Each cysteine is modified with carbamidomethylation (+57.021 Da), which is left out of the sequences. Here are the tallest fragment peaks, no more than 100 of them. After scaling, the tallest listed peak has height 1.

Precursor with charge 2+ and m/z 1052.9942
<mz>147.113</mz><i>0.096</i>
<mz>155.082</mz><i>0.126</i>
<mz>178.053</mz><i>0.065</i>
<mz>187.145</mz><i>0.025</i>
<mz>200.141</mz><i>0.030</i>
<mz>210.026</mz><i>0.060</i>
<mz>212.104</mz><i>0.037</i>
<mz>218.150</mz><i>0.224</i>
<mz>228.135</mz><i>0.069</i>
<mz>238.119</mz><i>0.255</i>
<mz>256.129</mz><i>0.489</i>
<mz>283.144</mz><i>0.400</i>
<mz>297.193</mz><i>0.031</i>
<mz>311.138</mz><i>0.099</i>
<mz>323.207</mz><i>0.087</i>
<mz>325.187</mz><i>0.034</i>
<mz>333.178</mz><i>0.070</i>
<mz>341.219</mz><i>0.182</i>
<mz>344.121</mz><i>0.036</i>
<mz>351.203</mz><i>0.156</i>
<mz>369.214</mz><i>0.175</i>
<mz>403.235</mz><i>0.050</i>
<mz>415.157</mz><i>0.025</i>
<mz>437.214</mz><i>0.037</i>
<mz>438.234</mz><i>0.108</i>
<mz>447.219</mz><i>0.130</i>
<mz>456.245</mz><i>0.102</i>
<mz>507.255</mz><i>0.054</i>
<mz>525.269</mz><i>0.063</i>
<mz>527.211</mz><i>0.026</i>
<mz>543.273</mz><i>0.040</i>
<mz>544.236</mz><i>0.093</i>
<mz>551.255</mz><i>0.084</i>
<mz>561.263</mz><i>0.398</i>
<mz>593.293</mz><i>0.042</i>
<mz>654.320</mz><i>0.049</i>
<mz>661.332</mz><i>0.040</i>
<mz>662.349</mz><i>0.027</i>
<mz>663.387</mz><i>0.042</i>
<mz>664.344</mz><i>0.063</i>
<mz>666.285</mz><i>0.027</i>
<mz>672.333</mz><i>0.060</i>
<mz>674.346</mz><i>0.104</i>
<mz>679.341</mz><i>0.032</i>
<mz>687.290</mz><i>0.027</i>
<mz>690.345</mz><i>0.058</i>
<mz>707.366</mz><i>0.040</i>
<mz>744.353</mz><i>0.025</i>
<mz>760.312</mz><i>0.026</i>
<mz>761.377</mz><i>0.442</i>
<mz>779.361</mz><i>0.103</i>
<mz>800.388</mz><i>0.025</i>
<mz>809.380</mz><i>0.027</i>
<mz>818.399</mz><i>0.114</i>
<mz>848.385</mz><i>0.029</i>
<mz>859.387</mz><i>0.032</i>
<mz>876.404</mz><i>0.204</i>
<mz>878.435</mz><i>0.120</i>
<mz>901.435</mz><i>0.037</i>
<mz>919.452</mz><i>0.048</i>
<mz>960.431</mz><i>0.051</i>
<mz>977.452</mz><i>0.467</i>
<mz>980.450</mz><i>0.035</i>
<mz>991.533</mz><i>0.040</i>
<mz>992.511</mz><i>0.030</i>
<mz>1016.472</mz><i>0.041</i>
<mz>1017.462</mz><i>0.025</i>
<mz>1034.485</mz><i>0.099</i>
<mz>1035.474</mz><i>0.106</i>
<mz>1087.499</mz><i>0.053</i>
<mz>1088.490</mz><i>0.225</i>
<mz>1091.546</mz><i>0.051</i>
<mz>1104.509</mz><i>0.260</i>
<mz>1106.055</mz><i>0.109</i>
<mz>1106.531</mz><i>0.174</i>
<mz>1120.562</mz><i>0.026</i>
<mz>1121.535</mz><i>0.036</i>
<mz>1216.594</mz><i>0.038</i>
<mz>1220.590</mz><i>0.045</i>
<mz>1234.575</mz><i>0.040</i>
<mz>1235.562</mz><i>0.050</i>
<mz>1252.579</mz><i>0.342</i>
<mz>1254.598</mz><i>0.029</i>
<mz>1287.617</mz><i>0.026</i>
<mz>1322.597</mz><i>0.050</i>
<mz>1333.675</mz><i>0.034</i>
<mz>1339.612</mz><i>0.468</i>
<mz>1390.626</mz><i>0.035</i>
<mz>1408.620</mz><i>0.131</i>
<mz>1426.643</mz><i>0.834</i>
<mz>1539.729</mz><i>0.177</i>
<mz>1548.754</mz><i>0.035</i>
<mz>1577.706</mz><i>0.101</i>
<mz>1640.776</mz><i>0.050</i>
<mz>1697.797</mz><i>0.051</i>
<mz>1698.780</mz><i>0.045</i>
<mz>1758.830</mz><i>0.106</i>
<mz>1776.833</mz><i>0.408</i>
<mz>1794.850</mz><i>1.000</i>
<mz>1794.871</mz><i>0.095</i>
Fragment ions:
147.113,y1 +K
218.150,y2 +A
333.178,y3 +D
447.219,y4 +N
561.263,y5 +N
674.346,y6 +I
761.377,y7 +S
876.404,y8 +D
977.452,y9 +T
1252.579,y11 +FQ
1339.612,y12 +S
1426.643,y13 +S
1539.729,y14 +L
1640.776,y15 +T
1697.797,y16 +G
1794.850,y17 +P
311.138,b2 +FY
679.341,b6
200.141,y2-18
544.236,y5-17
744.353,y7-17
960.431,y9-17
1087.499,y10-18
1088.490,y10-17
1234.575,y11-18
1235.562,y11-17
1322.597,y12-17
1776.833,y17-18
661.332,b6-18
283.144,a2
155.082,PG internal
228.135,IN internal
238.119,PGT-18 internal
256.129,PGT internal
344.121,NND internal
369.214,PGTL internal
415.157,NNDA internal
456.245,PGTLS internal
543.273,PGTLSS internal
Proposed peptide: FYPGTLSSFQTDSINNDAK (0.99)
Modifications: none
Formula: C93H137N23O33
Error: -0.5 ppm
Explained intensity: 67%
Protein match: Pheromone alpha factor receptor (STE2, D6VTK4)
Position in protein: 319-337
Measured neutral mass: 2103.974 Da

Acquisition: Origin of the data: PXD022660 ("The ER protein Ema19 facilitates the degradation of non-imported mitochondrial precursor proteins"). The study covers Chlamydomonas reinhardtii and Saccharomyces cerevisiae. Sample conditions: material: cell lysate; medium: full medium with 2% glucose; extract: GFP-Trap co-immunoprecipitation, on-bead tryptic digest. The sample was digested using trypsin. Instrument for these spectra: Q Exactive HF. Processing: isotope clusters collapsed and converted to charge 1; other peaks left as measured.